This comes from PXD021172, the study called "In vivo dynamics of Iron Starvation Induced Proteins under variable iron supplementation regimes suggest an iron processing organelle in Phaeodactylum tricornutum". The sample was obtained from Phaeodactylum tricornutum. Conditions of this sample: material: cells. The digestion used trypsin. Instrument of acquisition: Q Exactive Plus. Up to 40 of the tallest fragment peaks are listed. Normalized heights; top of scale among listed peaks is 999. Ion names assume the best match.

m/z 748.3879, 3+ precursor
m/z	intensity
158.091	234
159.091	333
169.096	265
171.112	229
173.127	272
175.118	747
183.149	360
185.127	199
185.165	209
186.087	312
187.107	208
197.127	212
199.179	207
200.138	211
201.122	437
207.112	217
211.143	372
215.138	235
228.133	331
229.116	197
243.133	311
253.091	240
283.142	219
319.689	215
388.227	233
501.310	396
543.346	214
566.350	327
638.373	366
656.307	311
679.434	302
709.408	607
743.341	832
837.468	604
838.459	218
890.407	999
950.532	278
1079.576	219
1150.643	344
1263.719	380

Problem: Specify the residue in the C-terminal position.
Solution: R, arginine.

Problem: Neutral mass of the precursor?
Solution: It comes to 2242.142 Da, via (m/z − 1.00728) × 3.

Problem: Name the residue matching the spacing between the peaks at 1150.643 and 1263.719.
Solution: The residue matching the gap of 113.076 is leucine or isoleucine (L/I), residue mass 113.084.

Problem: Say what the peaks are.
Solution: 158.091 (a2); 175.118 (y1); 186.087 (b2); 319.689 (y5++); 388.227 (y3); 501.310 (y4); 638.373 (y5); 709.408 (y6); 837.468 (y7); 1079.576 (y9); 1150.643 (y10); 1263.719 (y11)

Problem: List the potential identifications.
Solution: ANSENLDHVIAEIQAHLNVR
Chance of being right: 99%
Alternatives: none

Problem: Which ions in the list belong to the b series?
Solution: b2.

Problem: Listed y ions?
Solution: y1, y3, y4, y5, y6, y7, y9, y10 and y11.

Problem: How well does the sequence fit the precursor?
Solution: That is an error of -1.6 ppm, since the calculated m/z is 748.3891.